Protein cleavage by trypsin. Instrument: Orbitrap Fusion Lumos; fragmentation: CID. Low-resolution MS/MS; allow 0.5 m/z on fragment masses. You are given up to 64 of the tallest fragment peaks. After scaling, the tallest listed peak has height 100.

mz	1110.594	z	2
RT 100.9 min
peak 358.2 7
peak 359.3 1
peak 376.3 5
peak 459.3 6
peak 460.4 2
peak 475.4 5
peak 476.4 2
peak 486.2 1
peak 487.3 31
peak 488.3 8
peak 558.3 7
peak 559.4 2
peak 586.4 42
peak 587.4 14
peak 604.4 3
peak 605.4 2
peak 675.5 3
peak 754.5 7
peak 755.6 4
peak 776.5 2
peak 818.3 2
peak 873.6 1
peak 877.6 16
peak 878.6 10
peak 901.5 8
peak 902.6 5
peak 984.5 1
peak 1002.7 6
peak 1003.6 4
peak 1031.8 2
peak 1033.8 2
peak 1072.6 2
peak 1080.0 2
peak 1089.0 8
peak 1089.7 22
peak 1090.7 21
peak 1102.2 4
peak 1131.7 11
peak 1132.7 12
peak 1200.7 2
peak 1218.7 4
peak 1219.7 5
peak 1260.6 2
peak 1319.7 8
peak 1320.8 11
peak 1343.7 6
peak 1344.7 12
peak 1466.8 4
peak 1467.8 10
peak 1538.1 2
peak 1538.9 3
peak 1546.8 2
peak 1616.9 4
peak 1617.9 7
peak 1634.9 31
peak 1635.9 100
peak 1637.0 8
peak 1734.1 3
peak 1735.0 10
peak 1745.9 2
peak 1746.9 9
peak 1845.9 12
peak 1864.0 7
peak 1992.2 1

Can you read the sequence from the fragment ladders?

The precursor is at m/z 1110.594, its charge is 2+, and its neutral mass is 2219.173 Da.

y series read C-terminus first; origin at water plus a proton (19.018):
y1 376.3: +357.3 = K(+229.16)
y2 475.4: +99.1 = V
y3 604.4: +129.0 = E
y4 675.5: +71.1 = A
y5 776.5: +101.0 = T
y6 877.6: +101.1 = T
y8 1089.7: +212.1 = a gap consistent with D + P, or L/I + V
y9 1218.7: +129.0 = E
y10 1319.7: +101.0 = T
y11 1466.8: +147.1 = F
y13 1634.9: +168.1 = a gap consistent with A + P
y14 1734.1: +99.2 = V
What remains between the final y ion and the whole peptide (MH+)? 486.1 = a gap consistent with A + W, or C(+57.02) + P, or E + Q, or R + T, after taking off the terminal +229.16

b series | from N-terminus | start H+ (1.007):
b1 358.2: +357.2 = Q with the terminal +229.16
b2 487.3: +129.1 = E
b3 586.4: +99.1 = V
b5 754.5: +168.1 = a gap consistent with A + P
b6 901.5: +147.0 = F
b7 1002.7: +101.2 = T
b8 1131.7: +129.0 = E
b10 1343.7: +212.0 = a gap consistent with D + P, or L/I + V
b ion 1745.9: +402.2 = a gap that this step does not resolve
The gap from the last b ion to the whole peptide (MH+, less water) is 456.3, which corresponds to a gap consistent with K(+229.16) + V

Together the steps give [+229.1629]-QEV{168.1}FTE{212.0}TTAEVK[+229.1629], with each open stretch written as its mass.

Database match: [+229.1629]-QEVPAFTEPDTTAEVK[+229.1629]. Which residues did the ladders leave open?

168.1 = PA (calculated 168.090)
212.0 = PD (calculated 212.080)
Whole peptide: calculated 2219.173 Da, measured 2219.173.

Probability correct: 99%
Labelled peaks:
m/z 376.3: y(1)
m/z 475.4: y(2)
m/z 604.4: y(3)
m/z 675.5: y(4)
m/z 776.5: y(5)
m/z 877.6: y(6)
m/z 1089.7: y(8)
m/z 1218.7: y(9)
m/z 1319.7: y(10)
m/z 1466.8: y(11)
m/z 1634.9: y(13)
m/z 1734.1: y(14)
m/z 358.2: b(1)
m/z 487.3: b(2)
m/z 586.4: b(3)
m/z 754.5: b(5)
m/z 901.5: b(6)
m/z 1002.7: b(7)
m/z 1131.7: b(8)
m/z 1343.7: b(10)
m/z 1745.9: b(14)
m/z 1072.6: y(8)-NH3
m/z 1200.7: y(9)-H2O
m/z 1617.9: y(13)-NH3
m/z 1845.9: y(15)-NH3
m/z 984.5: b(7)-H2O
m/z 459.3: a(2)
m/z 558.3: a(3)
m/z 873.6: a(6)
m/z 476.4: y(2) 13C
m/z 488.3: b(2) 13C
m/z 755.6: b(5) 13C
m/z 878.6: y(6) 13C
m/z 902.6: b(6) 13C
m/z 1003.6: b(7) 13C